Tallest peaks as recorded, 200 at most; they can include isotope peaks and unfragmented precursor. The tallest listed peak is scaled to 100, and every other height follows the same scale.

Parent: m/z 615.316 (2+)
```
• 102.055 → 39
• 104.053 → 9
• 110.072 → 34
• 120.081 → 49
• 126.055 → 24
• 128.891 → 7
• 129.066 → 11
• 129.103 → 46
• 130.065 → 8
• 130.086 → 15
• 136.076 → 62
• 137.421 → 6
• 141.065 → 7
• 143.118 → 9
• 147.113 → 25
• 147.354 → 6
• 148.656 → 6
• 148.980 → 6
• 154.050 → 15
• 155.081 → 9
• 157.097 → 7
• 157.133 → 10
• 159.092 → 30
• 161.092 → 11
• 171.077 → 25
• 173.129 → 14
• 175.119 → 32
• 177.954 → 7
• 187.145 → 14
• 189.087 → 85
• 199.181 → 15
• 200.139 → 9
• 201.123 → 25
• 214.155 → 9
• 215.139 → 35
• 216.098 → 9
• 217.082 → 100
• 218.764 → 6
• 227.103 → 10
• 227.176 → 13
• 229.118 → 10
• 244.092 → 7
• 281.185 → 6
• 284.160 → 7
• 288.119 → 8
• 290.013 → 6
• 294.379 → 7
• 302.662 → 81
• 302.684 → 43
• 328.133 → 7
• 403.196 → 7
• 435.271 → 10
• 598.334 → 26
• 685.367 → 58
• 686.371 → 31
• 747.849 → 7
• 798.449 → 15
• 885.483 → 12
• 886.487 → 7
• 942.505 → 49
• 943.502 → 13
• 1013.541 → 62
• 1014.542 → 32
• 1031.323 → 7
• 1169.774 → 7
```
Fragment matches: 175.119 y1+, 435.271 y3+, 598.334 y4+, 685.367 y5+, 798.449 y6+, 885.483 y7+, 942.505 y8+, 1013.541 y9+, 217.082 b2+, 288.119 b3+, 189.087 a2+, 129.066 internal AG, 173.129 internal SL-CO, 201.123 internal SL, 216.098 internal AGS, 102.055 immonium E, 120.081 immonium F, 136.076 immonium Y, 686.371 y5+ iso1, 886.487 y7+ iso1, 943.502 y8+ iso1, 1014.542 y9+ iso1
Top hit: SEAGSLSYIFR
Confidence: almost certain, 99%
PTMs: none
Measured neutral mass: 1228.617 Da
Order taken from the database: S1-E2, I9-F10

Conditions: Recorded for this sample: organism: mouse gut metagenome; material: faeces. Proteolysis: trypsin. Spectra from Q Exactive HF, fragmentation method HCD.